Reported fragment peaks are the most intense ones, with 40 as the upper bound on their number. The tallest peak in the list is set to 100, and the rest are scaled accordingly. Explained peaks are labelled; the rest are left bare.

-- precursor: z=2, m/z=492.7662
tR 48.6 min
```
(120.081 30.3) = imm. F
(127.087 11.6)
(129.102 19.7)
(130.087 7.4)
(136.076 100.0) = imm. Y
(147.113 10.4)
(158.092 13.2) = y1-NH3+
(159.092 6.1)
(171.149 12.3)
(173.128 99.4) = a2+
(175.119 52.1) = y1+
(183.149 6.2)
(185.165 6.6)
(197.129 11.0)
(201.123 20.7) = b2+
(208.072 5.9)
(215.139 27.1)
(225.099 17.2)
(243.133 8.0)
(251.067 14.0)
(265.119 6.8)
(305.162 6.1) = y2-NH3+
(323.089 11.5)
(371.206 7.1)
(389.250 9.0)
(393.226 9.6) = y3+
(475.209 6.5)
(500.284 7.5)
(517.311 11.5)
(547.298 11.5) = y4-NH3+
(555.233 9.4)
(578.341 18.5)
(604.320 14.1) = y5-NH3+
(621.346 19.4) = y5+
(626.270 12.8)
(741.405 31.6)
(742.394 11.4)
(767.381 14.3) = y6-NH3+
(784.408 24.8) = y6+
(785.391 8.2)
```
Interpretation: SLYGK(+43.01)AFR - 0.85
Elemental formula: C45H69N13O12 | Calculated monoisotopic mass: 983.5189 Da | Error: -1.0 ppm | Matched intensity: 57% | Bond coverage: 4 of 7 | Species: Salpingoeca rosetta

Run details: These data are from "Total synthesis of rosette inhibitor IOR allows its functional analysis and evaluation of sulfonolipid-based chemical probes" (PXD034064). The peptides result from digestion with trypsin.